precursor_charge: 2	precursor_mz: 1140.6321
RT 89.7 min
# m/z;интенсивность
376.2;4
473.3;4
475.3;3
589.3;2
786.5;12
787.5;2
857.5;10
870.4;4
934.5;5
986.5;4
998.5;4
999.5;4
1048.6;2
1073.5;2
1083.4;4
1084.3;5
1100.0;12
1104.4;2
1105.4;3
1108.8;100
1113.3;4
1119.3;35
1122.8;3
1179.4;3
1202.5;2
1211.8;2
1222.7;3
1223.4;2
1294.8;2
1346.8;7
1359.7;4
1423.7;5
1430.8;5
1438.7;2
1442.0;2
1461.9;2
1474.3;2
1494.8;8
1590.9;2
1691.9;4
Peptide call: (tmt)-M(ox)LVTEDNVFEAPTIVK(tmt)
Est. probability: 0.99
Modifications: a TMT 6/10/11-plex tag on the N-terminus, oxidation on M1 and a TMT 6/10/11-plex tag on K16
Molecular formula: C97[13C]8H172N20[15N]2O31S
Precursor error: +0.3 ppm
Bond coverage: 10 of 15
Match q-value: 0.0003
Protein: CD166 antigen (ALCAM, Q13740)
Location: 114-129
Neutral mass: 2279.250 Da
Peptide ends: one end was not made by the enzyme
Peaks accounted for: 376.2: y1, 473.3: b2-NH3, 475.3: y2, 589.3: b3, 786.5: y5, 787.5: y5 isotope, 857.5: y6, 934.5: b6, 986.5: y7, 1048.6: b7, 1346.8: y10, 1423.7: b10, 1461.9: y11, 1494.8: b11, 1590.9: y12, 1691.9: y13

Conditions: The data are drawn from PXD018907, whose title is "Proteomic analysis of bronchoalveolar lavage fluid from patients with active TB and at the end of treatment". The sample comes from Homo sapiens. Recorded for this sample: material: bronchoalveolar lavage fluid supernatant; mixed groups: active TB pretreatment and end of treatment in one TMT set; extract: albumin and IgG depleted, C18 StageTip fractionated peptides; fraction: fraction 5. The protein sample was treated with trypsin for digestion. Acquired on Orbitrap Fusion Lumos with CID. Fragment tolerance: 0.5 m/z.